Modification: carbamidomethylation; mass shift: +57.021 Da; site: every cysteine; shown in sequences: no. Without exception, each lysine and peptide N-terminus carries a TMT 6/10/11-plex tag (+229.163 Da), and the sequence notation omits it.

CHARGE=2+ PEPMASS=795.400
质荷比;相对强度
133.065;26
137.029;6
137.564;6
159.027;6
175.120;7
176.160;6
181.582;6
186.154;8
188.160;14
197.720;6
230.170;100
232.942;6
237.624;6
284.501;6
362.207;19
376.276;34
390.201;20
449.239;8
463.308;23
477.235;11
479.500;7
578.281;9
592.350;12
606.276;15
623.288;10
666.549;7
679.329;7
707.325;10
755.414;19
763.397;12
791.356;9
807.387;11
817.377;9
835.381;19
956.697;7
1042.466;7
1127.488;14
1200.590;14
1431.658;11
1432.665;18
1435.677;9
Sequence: CSETQYESK, secure
PTMs: only the fixed ones
Monoisotopic mass: 1588.7809 Da
Cleavages seen: 8 of 8
From protein: 14-3-3 protein gamma (Ywhag, P61982)
Organism: Mus musculus
Residues whose order the peaks leave open: none
Matched peaks:
mz,ion
230.170,whole tag
362.207,a1
376.276,y1
390.201,b1
449.239,a2
463.308,y2
477.235,b2
578.281,a3
592.350,y3
606.276,b3
679.329,a4
707.325,b4
755.414,y4
807.387,a5
817.377,b5-H2O
835.381,b5
1127.488,b7
1200.590,y8

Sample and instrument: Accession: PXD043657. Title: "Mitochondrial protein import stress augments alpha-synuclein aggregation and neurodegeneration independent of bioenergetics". The analysed material came from Mus musculus. Experimental condition: material: spinal cord, Triton X-100 insoluble fraction; extract: 0.5% Triton X-100 insoluble fraction. Enzyme: trypsin. Tandem mass spectra were obtained on Orbitrap Fusion Lumos.